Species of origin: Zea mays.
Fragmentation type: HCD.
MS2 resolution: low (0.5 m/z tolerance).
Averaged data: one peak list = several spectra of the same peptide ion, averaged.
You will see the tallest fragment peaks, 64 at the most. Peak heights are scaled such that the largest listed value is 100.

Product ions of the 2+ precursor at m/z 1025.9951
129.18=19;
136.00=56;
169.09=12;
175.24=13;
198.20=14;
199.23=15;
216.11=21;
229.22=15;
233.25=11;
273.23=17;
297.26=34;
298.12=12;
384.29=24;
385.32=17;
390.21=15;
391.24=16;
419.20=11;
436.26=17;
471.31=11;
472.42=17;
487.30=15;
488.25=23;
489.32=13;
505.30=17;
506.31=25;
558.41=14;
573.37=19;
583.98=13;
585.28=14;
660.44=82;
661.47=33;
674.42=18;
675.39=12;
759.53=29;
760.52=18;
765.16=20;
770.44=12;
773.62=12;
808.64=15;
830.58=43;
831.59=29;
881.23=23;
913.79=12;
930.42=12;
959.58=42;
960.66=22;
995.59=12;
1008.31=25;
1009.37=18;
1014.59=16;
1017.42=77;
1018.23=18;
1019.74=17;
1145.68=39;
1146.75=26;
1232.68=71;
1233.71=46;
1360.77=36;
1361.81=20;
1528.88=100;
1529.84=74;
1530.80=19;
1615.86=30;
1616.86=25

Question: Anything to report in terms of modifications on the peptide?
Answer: No reportable modification.

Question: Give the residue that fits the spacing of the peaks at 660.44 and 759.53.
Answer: The difference is 99.09, which corresponds to valine (V), residue mass 99.07.

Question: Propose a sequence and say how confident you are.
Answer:
  QSGYSPAQSWEAVSTSRPL	99%

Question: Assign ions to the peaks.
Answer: 136.00 -> immonium Y; 198.20 -> b2-H2O; 199.23 -> b2-NH3; 216.11 -> b2; 229.22 -> y2; 273.23 -> b3; 385.32 -> y3; 419.20 -> b4-NH3; 436.26 -> b4; 472.42 -> y4; 505.30 -> b5-H2O; 506.31 -> b5-NH3; 573.37 -> y5; 660.44 -> y6; 661.47 -> y6 iso1; 674.42 -> b7-NH3; 759.53 -> y7; 760.52 -> y7 iso1; 765.16 -> y14^2; 808.64 -> y15^2; 830.58 -> y8; 831.59 -> y8 iso1; 959.58 -> y9; 960.66 -> y9 iso1; 1017.42 -> precursor-H2O^2; 1145.68 -> y10; 1146.75 -> y10 iso1; 1232.68 -> y11; 1233.71 -> y11 iso1; 1360.77 -> y12; 1361.81 -> y12 iso1; 1528.88 -> y14; 1529.84 -> y14 iso1; 1615.86 -> y15; 1616.86 -> y15 iso1

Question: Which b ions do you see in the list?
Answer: b2, b3 and b4.